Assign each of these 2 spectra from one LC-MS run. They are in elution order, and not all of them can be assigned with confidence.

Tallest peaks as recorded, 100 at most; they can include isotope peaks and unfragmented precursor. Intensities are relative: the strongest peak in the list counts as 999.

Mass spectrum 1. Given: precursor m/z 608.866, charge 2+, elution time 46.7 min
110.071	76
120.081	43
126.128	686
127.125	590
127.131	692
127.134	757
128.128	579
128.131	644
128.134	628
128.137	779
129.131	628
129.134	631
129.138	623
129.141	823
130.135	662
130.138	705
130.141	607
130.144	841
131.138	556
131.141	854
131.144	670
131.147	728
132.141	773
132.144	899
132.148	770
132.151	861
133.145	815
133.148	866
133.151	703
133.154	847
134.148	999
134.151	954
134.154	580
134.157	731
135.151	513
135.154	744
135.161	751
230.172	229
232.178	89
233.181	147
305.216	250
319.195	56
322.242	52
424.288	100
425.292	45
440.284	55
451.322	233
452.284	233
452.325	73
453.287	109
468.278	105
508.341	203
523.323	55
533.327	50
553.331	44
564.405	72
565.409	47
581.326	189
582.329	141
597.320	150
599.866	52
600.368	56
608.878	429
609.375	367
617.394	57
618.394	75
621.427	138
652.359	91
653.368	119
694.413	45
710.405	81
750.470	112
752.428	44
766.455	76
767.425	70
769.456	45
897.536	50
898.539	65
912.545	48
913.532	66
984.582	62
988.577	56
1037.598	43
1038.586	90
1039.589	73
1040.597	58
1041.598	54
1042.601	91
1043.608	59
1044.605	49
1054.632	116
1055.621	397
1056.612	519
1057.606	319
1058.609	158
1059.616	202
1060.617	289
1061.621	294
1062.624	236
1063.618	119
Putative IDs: no confident match

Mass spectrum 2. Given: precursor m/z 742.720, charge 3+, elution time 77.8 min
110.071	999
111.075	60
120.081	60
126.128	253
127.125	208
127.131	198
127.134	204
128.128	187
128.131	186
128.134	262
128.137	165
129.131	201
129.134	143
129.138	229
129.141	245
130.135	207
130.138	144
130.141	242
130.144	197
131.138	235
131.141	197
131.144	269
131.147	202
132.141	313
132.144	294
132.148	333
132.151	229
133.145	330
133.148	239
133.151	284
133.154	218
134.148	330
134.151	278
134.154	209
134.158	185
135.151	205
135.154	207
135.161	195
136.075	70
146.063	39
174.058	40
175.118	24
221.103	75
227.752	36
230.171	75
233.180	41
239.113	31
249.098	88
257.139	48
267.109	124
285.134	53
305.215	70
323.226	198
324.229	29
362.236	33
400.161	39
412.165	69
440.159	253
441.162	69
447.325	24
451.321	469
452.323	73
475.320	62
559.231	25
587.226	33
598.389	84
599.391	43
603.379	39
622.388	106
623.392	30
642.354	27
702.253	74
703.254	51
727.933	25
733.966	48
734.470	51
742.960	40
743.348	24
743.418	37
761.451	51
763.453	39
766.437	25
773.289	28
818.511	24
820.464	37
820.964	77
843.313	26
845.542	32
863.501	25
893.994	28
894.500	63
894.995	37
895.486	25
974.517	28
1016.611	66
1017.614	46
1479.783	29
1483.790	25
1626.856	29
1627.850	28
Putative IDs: unassigned

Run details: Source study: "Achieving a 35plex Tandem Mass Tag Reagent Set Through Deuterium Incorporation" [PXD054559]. Sample species: Homo sapiens. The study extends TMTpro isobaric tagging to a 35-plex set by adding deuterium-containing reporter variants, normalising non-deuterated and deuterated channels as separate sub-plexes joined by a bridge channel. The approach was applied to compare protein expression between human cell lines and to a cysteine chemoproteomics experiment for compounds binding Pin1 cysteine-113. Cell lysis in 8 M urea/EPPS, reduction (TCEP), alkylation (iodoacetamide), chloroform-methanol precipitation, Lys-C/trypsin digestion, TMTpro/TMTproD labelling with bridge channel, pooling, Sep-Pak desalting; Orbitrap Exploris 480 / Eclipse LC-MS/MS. Sample details: material: cells. Proteins were proteolysed with trypsin. Fragmentation by HCD.